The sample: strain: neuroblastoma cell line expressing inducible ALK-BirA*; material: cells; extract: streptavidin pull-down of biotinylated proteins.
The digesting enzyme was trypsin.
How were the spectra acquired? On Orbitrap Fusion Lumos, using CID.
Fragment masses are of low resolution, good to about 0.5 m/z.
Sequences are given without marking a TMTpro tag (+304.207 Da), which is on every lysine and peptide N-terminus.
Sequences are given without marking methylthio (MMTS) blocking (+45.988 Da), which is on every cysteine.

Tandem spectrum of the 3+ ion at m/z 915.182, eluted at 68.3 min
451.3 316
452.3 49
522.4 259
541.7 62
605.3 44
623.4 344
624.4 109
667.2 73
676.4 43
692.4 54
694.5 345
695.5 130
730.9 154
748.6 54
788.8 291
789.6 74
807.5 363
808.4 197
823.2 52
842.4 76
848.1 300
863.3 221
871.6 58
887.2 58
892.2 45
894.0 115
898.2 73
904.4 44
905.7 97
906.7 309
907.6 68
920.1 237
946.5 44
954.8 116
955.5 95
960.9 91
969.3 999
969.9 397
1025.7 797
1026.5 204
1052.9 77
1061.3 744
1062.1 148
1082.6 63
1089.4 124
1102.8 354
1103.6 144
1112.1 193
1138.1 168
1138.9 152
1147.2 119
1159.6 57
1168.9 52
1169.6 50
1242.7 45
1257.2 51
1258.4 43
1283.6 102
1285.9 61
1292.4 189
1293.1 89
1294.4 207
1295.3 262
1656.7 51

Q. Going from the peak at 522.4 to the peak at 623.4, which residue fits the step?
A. It works out to 101.0, which fits threonine (T) (residue mass 101.0).

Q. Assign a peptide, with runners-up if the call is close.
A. SKEELHQDCLVLATAK
Confidence: high

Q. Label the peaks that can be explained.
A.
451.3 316 y1
452.3 49 y1 M+1
522.4 259 y2
541.7 62 unassigned
605.3 44 y3-18
623.4 344 y3
624.4 109 y3 M+1
667.2 73 unassigned
676.4 43 y4-18
692.4 54 unassigned
694.5 345 y4
695.5 130 y4 M+1
730.9 154 b7^2+
748.6 54 unassigned
788.8 291 b8^2+
789.6 74 unassigned
807.5 363 y5
808.4 197 y5 M+1
823.2 52 unassigned
842.4 76 unassigned
848.1 300 unassigned
863.3 221 b9^2+
871.6 58 unassigned
887.2 58 unassigned
892.2 45 unassigned
894.0 115 unassigned
898.2 73 unassigned
904.4 44 unassigned
905.7 97 unassigned
906.7 309 y6
907.6 68 y6 M+1
920.1 237 unassigned
946.5 44 unassigned
954.8 116 unassigned
955.5 95 unassigned
960.9 91 unassigned
969.3 999 b11^2+
969.9 397 unassigned
1025.7 797 b12^2+
1026.5 204 unassigned
1052.9 77 unassigned
1061.3 744 b13^2+
1062.1 148 unassigned
1082.6 63 b4
1089.4 124 unassigned
1102.8 354 b14-18^2+
1103.6 144 unassigned
1112.1 193 unassigned
1138.1 168 b15-18^2+
1138.9 152 unassigned
1147.2 119 b15^2+
1159.6 57 unassigned
1168.9 52 unassigned
1169.6 50 unassigned
1242.7 45 unassigned
1257.2 51 unassigned
1258.4 43 unassigned
1283.6 102 y9
1285.9 61 unassigned
1292.4 189 unassigned
1293.1 89 unassigned
1294.4 207 unassigned
1295.3 262 unassigned
1656.7 51 unassigned

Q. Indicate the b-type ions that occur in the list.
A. b4, b7, b8, b9, b11, b12, b13 and b15.

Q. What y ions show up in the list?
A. y1, y2, y3, y4, y5, y6 and y9.

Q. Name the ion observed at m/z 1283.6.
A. At m/z 1283.6: y9, corresponding to the last 9 residues (DCLVLATAK), charge 1+.

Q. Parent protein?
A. Gem-associated protein 5 (GEMIN5, Q8TEQ6), residues 859 to 874.